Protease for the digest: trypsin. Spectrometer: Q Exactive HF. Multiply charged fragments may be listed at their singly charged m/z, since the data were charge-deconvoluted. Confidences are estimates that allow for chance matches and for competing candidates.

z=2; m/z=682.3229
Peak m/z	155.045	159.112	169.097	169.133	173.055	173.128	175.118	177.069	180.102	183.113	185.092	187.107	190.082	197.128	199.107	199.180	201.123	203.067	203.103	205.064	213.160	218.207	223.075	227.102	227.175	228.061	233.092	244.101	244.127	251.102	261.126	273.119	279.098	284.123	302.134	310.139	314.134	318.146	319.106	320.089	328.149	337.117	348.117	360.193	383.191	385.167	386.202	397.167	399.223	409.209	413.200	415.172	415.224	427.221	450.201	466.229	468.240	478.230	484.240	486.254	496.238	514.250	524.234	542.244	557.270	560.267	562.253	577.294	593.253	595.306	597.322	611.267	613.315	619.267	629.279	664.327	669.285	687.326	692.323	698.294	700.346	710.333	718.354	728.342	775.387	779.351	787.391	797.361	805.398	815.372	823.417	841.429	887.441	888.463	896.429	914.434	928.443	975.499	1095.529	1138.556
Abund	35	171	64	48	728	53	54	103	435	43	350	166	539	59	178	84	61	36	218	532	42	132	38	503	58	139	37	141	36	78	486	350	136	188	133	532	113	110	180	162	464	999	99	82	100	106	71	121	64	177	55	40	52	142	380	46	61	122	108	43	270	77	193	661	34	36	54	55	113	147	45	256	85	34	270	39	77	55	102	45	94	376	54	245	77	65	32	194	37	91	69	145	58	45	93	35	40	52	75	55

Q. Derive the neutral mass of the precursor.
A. 1362.631 Da = 2 × (m/z − 1.00728).

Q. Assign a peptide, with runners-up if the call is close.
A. VSPETVDSVIM(ox)GN, probability 99%

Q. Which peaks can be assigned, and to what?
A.
  190.08 y2
  337.12 y3
  450.20 y4
  187.11 b2
  413.20 b4
  514.25 b5
  613.32 b6
  728.34 b7
  815.37 b8
  914.43 b9
  173.06 y2-NH3
  273.12 y3-CH4SO
  319.11 y3-H2O
  320.09 y3-NH3
  386.20 y4-CH4SO
  619.27 y6-NH3
  687.33 y7-CH4SO
  887.44 y9-CH4SO
  169.10 b2-H2O
  496.24 b5-H2O
  595.31 b6-H2O
  710.33 b7-H2O
  797.36 b8-H2O
  896.43 b9-H2O
  159.11 a2
  486.25 a5
  700.35 a7
  284.12 int. VDS-H2O
  302.13 int. VDS
  310.14 int. PET-H2O
  314.13 int. SPE
  318.15 int. IM(ox)G
  328.15 int. PET
  360.19 int. VIM(ox)
  542.24 int. PETVD
  629.28 int. PETVDS

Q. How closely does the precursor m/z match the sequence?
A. Calculated m/z: 682.3241; error: -1.8 ppm.

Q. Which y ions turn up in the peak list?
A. y2, y3 and y4.

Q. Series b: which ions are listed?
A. b2, b4, b5, b6, b7, b8 and b9.